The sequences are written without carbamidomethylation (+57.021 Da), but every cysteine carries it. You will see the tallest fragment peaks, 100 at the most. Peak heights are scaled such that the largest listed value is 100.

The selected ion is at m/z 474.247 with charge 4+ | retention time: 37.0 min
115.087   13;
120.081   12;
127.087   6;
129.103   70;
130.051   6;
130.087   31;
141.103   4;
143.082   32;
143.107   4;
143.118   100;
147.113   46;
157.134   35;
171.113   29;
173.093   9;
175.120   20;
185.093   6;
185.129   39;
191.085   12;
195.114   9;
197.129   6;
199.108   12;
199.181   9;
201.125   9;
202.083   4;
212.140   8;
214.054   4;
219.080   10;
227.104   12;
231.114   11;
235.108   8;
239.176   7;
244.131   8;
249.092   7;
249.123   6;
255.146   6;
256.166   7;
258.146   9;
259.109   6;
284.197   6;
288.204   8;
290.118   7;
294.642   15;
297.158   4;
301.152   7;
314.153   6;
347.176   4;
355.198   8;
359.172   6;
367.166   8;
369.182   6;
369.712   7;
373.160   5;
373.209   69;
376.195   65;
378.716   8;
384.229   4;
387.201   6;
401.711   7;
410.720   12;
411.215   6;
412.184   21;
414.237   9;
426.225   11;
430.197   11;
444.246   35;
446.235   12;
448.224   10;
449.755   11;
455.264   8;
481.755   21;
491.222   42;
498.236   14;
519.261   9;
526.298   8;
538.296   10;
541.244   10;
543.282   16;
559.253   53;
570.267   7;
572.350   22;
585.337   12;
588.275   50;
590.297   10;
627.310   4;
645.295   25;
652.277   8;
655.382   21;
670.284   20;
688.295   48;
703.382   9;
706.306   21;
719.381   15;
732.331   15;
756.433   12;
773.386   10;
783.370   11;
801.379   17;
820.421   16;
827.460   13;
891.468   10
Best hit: EFKGDEILAATM[Oxidation]KAPEK (0.99)
Mods: oxidation on M12; Formula: C83H136N20O28S; Theoretical neutral mass: 1892.9554 Da; Explained intensity: 41%; Bond coverage: 9 of 16; From protein: RING-type E3 ubiquitin-protein ligase PPIL2 (PPIL2, Q13356); Protein positions: 214-230; Species: Homo sapiens
Matched peaks: {"120.081": "imm F", "129.103": "y1-H2O", "130.087": "y1-NH3", "147.113": "y1", "244.131": "int(AAT)", "249.123": "a2", "256.166": "int(LAA)", "258.146": "y2-H2O", "259.109": "b2-H2O", "301.152": "int(KGD)", "347.176": "int(M[Oxidation]KA)", "355.198": "y3-H2O", "373.209": "y3", "378.716": "y7-CH4SO++", "387.201": "b3-H2O", "401.711": "y7-H2O++", "410.720": "y7++", "414.237": "y8-CH4SO++", "430.197": "int(KGDE)", "444.246": "y4", "446.235": "y8++", "448.224": "int(ATM[Oxidation]K)", "449.755": "y9-CH4SO++", "481.755": "y9++", "538.296": "y10++", "559.253": "b5-H2O", "655.382": "y6-CH4SO", "688.295": "b6-H2O", "706.306": "b6", "719.381": "y6", "756.433": "y7-CH4SO", "801.379": "b7-H2O", "820.421": "y7", "827.460": "y8-CH4SO", "891.468": "y8"}

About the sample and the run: The sample originates from Homo sapiens. Digestion protease: trypsin. Frag. method: HCD.